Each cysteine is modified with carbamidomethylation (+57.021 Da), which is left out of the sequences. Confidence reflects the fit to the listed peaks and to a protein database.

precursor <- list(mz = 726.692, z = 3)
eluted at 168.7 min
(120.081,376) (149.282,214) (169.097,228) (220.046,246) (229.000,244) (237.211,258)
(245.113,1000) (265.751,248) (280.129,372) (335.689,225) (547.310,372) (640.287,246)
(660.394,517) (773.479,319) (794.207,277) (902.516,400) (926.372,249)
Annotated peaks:
- y5, 547.310
- y6 +L, 660.394
- y7 +I, 773.479
- y8 +E, 902.516
- b3-H2O, 280.129
- int(AP), 169.097
- F immonium, 120.081
Plausible peptides:
#1 EAPAFVDQGTEMEILETGIK 0.60
#2 another sequence or form 0.40
Neutral mass: 2177.054 Da

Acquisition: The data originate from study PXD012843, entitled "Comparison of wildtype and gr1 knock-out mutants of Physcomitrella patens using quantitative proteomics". Derived from Physcomitrium patens. Recorded for this sample: material: protonema; treatment: high light; time: 1 h; mixed genotypes: wild type background (plastid roGFP2 sensor line) and gr1 knockout. Proteins were cut into peptides with trypsin. Instrument = Q Exactive; fragmentation = HCD.